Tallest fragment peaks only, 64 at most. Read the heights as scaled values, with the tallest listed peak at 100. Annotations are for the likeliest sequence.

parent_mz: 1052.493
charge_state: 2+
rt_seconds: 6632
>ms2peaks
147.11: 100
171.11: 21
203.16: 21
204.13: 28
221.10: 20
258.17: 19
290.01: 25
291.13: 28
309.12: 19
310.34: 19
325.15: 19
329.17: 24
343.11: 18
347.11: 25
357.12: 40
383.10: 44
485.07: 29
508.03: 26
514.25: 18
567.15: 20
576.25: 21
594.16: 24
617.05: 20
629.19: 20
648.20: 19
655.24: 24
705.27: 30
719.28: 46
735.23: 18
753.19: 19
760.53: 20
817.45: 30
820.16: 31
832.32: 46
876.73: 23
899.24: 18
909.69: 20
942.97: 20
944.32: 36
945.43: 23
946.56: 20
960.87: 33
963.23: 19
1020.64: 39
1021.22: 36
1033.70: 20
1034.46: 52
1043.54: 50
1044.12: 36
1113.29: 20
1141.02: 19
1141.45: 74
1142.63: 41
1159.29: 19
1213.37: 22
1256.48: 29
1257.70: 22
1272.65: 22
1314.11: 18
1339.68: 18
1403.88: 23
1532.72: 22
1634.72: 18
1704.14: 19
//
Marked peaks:
y1 147.11
y6 648.20
y7 719.28
y8 832.32
y11 1141.45
y12 1256.48
y14 1532.72
y15 2+ 817.45
b2 221.10
b8 963.23
b10 1159.29
b11 1272.65
y3-H2O 357.12
b3-H2O 290.01
a7 820.16
prec-H2O 2+ 1043.54
y11 isotope 1142.63
Interpretation: YGSYTEM[Oxidation]DPVIIASEGVEK [99%]
PTMs: oxidation on M7 | Cleavage: one end was not made by the enzyme

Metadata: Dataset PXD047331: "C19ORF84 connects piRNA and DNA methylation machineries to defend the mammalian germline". Sample: Mus musculus. enzyme=trypsin. Precursors were fragmented using HCD; instrument: Orbitrap Fusion Lumos. Low-resolution MS/MS; allow 0.5 m/z on fragment masses.